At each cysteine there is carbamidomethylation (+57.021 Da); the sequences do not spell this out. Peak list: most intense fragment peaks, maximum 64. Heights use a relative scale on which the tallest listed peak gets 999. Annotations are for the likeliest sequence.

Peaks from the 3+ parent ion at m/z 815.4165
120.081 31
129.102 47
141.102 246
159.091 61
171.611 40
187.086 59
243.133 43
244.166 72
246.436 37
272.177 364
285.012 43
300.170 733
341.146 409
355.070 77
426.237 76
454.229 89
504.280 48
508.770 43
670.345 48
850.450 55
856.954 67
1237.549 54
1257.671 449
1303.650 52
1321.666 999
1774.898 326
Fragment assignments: y1-H2O 129.10; imm(W) 159.09; internal IE 243.13; y2 244.17; a2 272.18; b2 300.17; internal PEN 341.15; internal NIPT 426.24; internal PENI 454.23; y4 504.28; b5 670.35; y7 850.45; y11-CH4SO 1257.67; b11-H2O 1303.65; b11 1321.67; y15 1774.90
Peptide candidates:
1. LWIEQPENIPTCLAM[Oxidation]KPYPK [0.90]
Elemental formula: C112H174N26O31S2 | Calculated monoisotopic mass: 2443.2280 Da | Precursor error: -0.1 ppm | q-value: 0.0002 | Neutral mass: 2443.228 Da | Residues whose order the peaks leave open: L1-W2, I3-Q5, P6-T11, C12-L13, A14-K16, P17-Y18, P19-K20

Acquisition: The study covers Spodoptera frugiperda and Trichoplusia ni. The sample: strain: High Five; material: cells; extract: tryptic peptides, high pH reversed-phase prefractionated; method: MaxQuant Andromeda peak list, HCD FTMS. The peptides result from digestion with trypsin. Fragment peaks have been charge-reduced to 1+ wherever their charge could be determined.